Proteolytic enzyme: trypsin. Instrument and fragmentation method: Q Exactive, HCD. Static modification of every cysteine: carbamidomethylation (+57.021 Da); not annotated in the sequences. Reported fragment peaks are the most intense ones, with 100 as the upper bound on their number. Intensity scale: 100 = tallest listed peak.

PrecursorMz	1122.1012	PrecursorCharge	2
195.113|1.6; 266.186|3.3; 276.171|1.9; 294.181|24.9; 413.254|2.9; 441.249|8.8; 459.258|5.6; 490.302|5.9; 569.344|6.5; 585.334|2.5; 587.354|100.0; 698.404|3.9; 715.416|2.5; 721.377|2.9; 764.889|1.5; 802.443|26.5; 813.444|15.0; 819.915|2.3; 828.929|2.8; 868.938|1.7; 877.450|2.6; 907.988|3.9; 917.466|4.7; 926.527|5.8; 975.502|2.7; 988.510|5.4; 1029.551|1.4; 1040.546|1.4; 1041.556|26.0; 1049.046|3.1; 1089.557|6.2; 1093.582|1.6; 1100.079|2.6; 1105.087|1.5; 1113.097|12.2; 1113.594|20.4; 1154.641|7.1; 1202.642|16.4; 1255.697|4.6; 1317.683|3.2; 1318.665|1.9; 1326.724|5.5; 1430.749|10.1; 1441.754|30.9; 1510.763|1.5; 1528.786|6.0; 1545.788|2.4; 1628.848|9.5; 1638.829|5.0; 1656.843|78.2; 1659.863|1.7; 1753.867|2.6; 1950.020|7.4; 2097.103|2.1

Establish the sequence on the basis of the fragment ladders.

The neutral mass calculated from the precursor m/z 1122.1012 and charge 2+ is 2242.188 Da.

With water plus a proton (19.018) as the starting point, the y ladder from the C-terminus reads:
y2 294.181: +275.163 = tentatively F + K, order unknown
y4 490.302: +196.121 = tentatively P + V, order unknown
y5 587.354: +97.052 = P
y6 715.416: +128.062 = Q
y7 802.443: +87.027 = S
y8 917.466: +115.023 = D
y9 988.510: +71.044 = A
y10 1089.557: +101.047 = T
y11 1202.642: +113.085 = L/I
y12 1317.683: +115.041 = D
y13 1430.749: +113.066 = L/I
y14 1545.788: +115.039 = D
From the end of the y ladder to the whole peptide (MH+): 697.41 = an unread stretch

b ladder, read from the N-terminal end, beginning with a proton (1.007):
b ion 585.334: +584.327 = an unread stretch
b ion 813.444: +228.110 = tentatively D + L/I, or E + V, or M + P, order unknown
b ion 926.527: +113.083 = L/I
b ion 1041.556: +115.029 = D
b ion 1154.641: +113.085 = L/I
b ion 1255.697: +101.056 = T
b ion 1326.724: +71.027 = A
b ion 1441.754: +115.030 = D
b ion 1528.786: +87.032 = S
b ion 1656.843: +128.057 = Q
b ion 1950.020: +293.177 = tentatively H + R, order unknown
b ion 2097.103: +147.083 = F
MH+ less water exceeds the last b ion by 128.08, corresponding to K

Given the precursor mass, the b ion at 585.334 and the y ion at 1545.788 break bonds that are 113.08 apart: L/I

Putting the steps together: {584.327}LDLDLTADSQP{196.121}FK. This is not a full sequence. Each L may be isoleucine.

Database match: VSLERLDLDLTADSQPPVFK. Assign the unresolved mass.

The gap of 584.327 is VSLER, calculated 584.328.
The gap of 196.121 is PV, calculated 196.121.
Total: 2242.185 Da calculated, 2242.188 Da from the precursor.

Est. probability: 0.99
Fragment assignments: 195.113 PP internal, 276.171 y2-H2O, 294.181 y2, 441.249 PPVF internal, 490.302 y4, 585.334 b5, 587.354 y5, 715.416 y6, 721.377 b13 2+, 764.889 b14 2+, 802.443 y7, 813.444 b7, 819.915 b15-H2O 2+, 828.929 b15 2+, 868.938 b16-NH3 2+, 877.450 b16 2+, 907.988 y16 2+, 917.466 y8, 926.527 b8, 975.502 b18 2+, 988.510 y9, 1041.556 b9, 1049.046 b19 2+, 1089.557 y10, 1113.097 precursor-H2O 2+, 1113.594 precursor-NH3 2+, 1154.641 b10, 1202.642 y11, 1255.697 b11, 1317.683 y12, 1326.724 b12, 1430.749 y13, 1441.754 b13, 1510.763 b14-H2O, 1528.786 b14, 1545.788 y14, 1628.848 a15, 1638.829 b15-H2O, 1656.843 b15, 1950.020 b18, 2097.103 b19